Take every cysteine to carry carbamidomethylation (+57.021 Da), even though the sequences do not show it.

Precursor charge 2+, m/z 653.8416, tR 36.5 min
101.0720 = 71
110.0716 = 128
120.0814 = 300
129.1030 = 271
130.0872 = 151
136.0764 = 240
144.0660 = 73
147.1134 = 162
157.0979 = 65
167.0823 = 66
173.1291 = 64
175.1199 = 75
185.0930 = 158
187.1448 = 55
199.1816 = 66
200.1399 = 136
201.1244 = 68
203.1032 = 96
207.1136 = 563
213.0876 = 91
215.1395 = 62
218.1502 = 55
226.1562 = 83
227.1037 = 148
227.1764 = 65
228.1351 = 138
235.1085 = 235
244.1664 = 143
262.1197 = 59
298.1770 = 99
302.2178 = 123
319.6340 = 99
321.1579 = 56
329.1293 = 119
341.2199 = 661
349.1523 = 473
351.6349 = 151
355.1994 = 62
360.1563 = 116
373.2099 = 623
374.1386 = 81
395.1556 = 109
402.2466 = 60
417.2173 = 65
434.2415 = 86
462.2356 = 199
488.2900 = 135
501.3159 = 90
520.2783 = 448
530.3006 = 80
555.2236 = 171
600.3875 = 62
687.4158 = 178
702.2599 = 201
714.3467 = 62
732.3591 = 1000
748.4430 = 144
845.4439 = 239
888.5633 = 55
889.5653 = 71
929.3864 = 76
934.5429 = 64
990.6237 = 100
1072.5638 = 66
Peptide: SFNLIPDFPEK
Estimated probability: 0.99
Runners-up: none in contention
Modifications: none
Molecular formula: C62H91N13O18
Specificity: one end was not made by the enzyme
Order taken from the database: S1-F2, P6-D7, P9-E10
Peak annotations: 120.0814 -> Imm-F, 129.1030 -> y1-H2O, 130.0872 -> y1-NH3, 147.1134 -> y1, 185.0930 -> int PD-CO, 199.1816 -> int LI-CO, 200.1399 -> int NL-CO, 207.1136 -> a2, 213.0876 -> int PD, 227.1037 -> int PE, 227.1764 -> int LI, 228.1351 -> int NL, 235.1085 -> b2, 262.1197 -> int FN, 321.1579 -> a3, 341.2199 -> int NLI, 349.1523 -> b3, 355.1994 -> y3-H2O, 360.1563 -> int PDF, 373.2099 -> y3, 434.2415 -> a4, 462.2356 -> b4, 488.2900 -> int FNLI, 520.2783 -> y4, 714.3467 -> y6-H2O, 732.3591 -> y6, 845.4439 -> y7, 1072.5638 -> y9

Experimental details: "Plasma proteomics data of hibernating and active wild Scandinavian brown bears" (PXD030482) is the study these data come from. Derived from Ursus arctos arctos. The sample: material: blood plasma (EDTA); extract: 50K MWCO filter permeate. Peptides were generated by digestion with trypsin. Instrument used: Q Exactive HF. Fragmentation used: HCD.